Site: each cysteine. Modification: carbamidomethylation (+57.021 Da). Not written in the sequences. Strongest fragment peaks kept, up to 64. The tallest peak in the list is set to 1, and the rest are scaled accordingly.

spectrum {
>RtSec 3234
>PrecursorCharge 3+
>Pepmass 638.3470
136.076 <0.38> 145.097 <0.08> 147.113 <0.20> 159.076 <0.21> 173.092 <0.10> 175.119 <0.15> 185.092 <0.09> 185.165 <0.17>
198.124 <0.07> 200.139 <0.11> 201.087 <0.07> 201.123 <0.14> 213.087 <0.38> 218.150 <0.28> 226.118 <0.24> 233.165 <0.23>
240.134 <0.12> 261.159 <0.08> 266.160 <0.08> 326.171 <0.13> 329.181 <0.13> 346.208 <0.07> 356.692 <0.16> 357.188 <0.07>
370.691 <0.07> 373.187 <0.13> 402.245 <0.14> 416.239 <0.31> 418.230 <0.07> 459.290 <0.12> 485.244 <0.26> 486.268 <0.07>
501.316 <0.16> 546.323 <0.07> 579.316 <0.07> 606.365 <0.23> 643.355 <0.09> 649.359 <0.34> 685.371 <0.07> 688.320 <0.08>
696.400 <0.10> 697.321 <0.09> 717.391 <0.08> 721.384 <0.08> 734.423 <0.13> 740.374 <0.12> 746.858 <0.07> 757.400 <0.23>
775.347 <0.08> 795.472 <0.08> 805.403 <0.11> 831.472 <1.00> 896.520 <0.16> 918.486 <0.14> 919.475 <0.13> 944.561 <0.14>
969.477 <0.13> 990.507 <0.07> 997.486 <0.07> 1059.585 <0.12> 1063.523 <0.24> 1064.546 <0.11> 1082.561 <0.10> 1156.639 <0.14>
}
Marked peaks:
y1 +K	147.11
y2 +A	218.15
y3 +Q	346.21
y4 +L	459.29
y5 +F	606.37
y6 +Q	734.42
y7 +P	831.47
y7^2	416.24
y8 +L	944.56
y9 +D	1059.59
y10 +P	1156.64
b2 +HK	266.16
b5 +YTL	643.36
b6 +N	757.40
b8 +PD	969.48
b8^2	485.24
b9 +L	1082.56
y2-H2O	200.14
y2-NH3	201.12
y3-NH3	329.18
y6-NH3	717.39
b6-NH3	740.37
b6-NH3^2	370.69
b9-H2O	1064.55
int(PD-CO)	185.09
int(PQ-CO)	198.12
int(PD)	213.09
int(PQ)	226.12
int(FL-CO)	233.17
int(FL)	261.16
int(PDL)	326.17
int(PQF)	373.19
int(LPQF)	486.27
int(PQFLQA)	685.37
immonium Y	136.08
Best candidate: HKYTLNPDLPQFLQAK (high)
Modifications: none
Monoisotopic mass: 1912.0207 Da
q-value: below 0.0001
Organism: Mus musculus

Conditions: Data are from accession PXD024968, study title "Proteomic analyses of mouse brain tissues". In terms of species, the sample is from Mus musculus. Enzymatic digestion was performed using trypsin. Fragmentation by HCD; spectra measured on Q Exactive HF.